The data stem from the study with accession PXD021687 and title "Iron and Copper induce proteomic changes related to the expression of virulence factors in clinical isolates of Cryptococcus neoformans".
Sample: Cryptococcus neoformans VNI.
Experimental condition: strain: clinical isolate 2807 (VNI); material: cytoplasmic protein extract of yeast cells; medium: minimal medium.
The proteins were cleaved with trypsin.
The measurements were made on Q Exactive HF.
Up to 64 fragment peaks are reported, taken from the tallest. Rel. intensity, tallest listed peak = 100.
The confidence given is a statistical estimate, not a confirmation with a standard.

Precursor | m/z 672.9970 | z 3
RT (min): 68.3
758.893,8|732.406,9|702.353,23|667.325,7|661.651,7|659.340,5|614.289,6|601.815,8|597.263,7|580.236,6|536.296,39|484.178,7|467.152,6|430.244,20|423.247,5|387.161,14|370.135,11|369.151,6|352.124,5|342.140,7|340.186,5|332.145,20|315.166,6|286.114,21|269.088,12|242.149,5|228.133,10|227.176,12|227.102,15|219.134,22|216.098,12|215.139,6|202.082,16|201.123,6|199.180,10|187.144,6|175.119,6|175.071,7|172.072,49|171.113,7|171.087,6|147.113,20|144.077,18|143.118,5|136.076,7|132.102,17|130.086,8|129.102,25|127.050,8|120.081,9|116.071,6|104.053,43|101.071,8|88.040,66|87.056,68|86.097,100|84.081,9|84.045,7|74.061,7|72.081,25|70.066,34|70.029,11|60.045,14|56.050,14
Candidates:
  NGNTNLSNMPEISSKPWK	0.99
Mods: none
Precursor mass error: -2.1 ppm
Cleavages seen: 11 of 17
From protein: Aminopeptidase 2 (CNAG_04009, J9VLP9)
Protein positions: 254-271
Residues the ladder does not order: N1-G2, S7-N8, P10-E11, S13-K15, P16-W17
Peaks accounted for:
immonium S	60.05
immonium P	70.07
y1^2+	74.06
immonium E-18	84.05
immonium K-17	84.08
immonium L/I	86.10
a1	87.06
immonium M	104.05
y1-18	129.10
y1-17	130.09
a2	144.08
y1	147.11
b2	172.07
int(SS)	175.07
int(LS)	201.12
int(SN)	202.08
int(NT)	216.10
int(PE)	227.10
int(NL)	228.13
b3-17	269.09
b3	286.11
int(NLS)	315.17
int(PEI)	340.19
b4-18	369.15
b4-17	370.14
b4	387.16
y7^2+	423.25
y3	430.24
b5-17	484.18
y9^2+	536.30
b6-17	597.26
y10^2+	601.82
b6	614.29
prec-17^3+	667.33
y12^2+	702.35
y6	732.41
y13^2+	758.89